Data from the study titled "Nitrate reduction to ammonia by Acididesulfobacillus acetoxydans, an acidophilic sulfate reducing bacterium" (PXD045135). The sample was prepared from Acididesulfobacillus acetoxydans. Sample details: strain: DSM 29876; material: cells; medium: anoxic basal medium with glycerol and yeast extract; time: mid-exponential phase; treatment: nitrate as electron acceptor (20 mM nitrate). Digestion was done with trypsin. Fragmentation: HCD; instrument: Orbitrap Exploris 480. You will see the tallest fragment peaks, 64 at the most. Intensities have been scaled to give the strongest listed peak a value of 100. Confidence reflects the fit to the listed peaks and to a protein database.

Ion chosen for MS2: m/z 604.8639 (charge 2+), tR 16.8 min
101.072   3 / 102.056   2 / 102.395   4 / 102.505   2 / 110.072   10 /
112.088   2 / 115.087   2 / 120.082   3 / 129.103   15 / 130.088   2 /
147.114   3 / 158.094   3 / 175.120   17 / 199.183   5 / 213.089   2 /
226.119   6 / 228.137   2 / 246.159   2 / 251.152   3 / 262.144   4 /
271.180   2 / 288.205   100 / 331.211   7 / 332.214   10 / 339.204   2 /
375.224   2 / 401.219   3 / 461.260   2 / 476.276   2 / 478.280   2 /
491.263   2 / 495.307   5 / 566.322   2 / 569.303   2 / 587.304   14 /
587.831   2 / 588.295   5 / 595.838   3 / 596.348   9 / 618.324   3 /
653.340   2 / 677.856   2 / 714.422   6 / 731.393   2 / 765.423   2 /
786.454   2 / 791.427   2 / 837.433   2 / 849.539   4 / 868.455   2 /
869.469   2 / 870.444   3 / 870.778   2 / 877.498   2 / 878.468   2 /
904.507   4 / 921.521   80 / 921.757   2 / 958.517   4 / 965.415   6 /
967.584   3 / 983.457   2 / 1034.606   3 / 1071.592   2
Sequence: PQIRPITDLR
Assignment confidence: almost certain, 98%
Theoretical neutral mass: 1207.7037 Da
Backbone bonds with an ion: 5 of 9
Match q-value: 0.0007
Source protein: Antitoxin (DEACI_0484, A0A8S0WVT3)
Protein positions: 2-11
Taxon: Acididesulfobacillus acetoxydans
Precursor neutral mass: 1207.713 Da
Stretches of unproven order: P1-Q2, P5-D8
Fragment ions:
y2: 288.205
b8: 921.521
y1: 175.120
precursor-NH3 2+: 596.348
y6: 714.422
b2: 226.119
b4: 495.307
Imm-Q: 101.072
b9: 1034.606
y1-NH3: 158.094
Imm-R-NH3: 112.088
b4-NH3: 478.280
y2-NH3: 271.180
b3: 339.204
b8 2+: 461.260